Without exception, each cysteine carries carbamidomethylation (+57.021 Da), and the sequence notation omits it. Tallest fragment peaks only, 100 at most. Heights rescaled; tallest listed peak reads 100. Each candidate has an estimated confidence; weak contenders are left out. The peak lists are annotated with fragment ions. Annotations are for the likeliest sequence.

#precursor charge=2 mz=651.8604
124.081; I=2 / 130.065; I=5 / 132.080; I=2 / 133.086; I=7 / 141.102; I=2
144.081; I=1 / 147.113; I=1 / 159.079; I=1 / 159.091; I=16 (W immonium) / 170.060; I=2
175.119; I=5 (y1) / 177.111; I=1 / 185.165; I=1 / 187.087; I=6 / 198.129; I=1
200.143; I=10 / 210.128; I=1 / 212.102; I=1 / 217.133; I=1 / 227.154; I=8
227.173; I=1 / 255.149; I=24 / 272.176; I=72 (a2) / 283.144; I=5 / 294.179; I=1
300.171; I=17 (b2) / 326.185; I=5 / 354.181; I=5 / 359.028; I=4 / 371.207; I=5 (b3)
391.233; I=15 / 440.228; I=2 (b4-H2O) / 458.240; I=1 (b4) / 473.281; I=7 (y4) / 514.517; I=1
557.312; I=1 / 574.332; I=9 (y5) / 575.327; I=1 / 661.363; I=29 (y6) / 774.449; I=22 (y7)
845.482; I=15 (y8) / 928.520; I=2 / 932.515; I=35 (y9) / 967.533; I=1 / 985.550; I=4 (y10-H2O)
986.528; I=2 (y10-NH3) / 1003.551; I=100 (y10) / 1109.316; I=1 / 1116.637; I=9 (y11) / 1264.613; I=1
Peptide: WIASALSTGQIR - 0.99
Error: -2.3 ppm; Protein match: CMP-N-acetylneuraminate-beta-galactosamide-alpha-2,3-sialyltransferase 2 (ST3GAL2, Q16842); Order not shown by the fragments: G9-I11

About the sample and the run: Material from Homo sapiens was analysed. Note that fragmentation was by HCD.